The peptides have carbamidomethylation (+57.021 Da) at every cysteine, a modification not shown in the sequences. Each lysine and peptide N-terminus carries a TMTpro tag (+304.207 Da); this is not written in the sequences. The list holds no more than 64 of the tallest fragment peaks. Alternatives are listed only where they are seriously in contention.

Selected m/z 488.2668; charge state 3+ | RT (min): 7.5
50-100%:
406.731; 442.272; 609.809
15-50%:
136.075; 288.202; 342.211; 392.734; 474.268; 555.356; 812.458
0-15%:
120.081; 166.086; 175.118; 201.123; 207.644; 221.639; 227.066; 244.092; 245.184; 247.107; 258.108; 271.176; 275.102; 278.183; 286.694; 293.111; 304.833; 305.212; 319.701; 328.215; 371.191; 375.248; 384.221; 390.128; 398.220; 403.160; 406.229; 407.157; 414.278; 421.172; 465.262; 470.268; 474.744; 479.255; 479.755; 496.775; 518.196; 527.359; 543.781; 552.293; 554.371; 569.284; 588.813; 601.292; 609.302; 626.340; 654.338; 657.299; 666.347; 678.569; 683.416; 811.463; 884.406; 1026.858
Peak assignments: 245.184 -> y2 +LL; 442.272 -> b1 +H; 221.639 -> b1^2; 555.356 -> b2 +L; 278.183 -> b2^2; 683.416 -> b3 +Q; 342.211 -> b3^2; 812.458 -> b4 +E; 406.731 -> b4^2; 552.293 -> b6^2 +YQ; 609.809 -> b7^2 +D; 666.347 -> b8^2 +L; 398.220 -> b4-17^2; 479.255 -> b5-18^2; 479.755 -> b5-17^2; 543.781 -> b6-17^2; 601.292 -> b7-17^2; 414.278 -> a1; 527.359 -> a2; 244.092 -> internal QD; 258.108 -> internal QE; 275.102 -> internal EY-18; 293.111 -> internal EY; 371.191 -> internal LQE; 403.160 -> internal QEY-18; 407.157 -> internal YQD; 421.172 -> internal QEY; 136.075 -> imm(Y); 305.212 -> tag ion
Rank 1: HLQEYQDLL
Confidence: confident
Modifications: only the fixed ones
Share of listed intensity explained: 70%
Bond coverage: 7 of 8
Precursor neutral mass: 1461.779 Da
Specificity: one end was not made by the enzyme
Stretches of unproven order: Y5-Q6

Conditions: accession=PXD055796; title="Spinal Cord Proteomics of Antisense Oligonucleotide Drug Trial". The analysed material came from Homo sapiens. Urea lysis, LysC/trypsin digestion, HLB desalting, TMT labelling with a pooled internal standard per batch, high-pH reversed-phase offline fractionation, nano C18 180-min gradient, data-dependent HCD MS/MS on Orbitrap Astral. Sample conditions: run type: fraction series; material: spinal cord tissue; extract: high-pH reversed-phase peptide fraction; fraction: 56. Cleavage enzyme: trypsin. Instrument: Orbitrap Astral, HCD.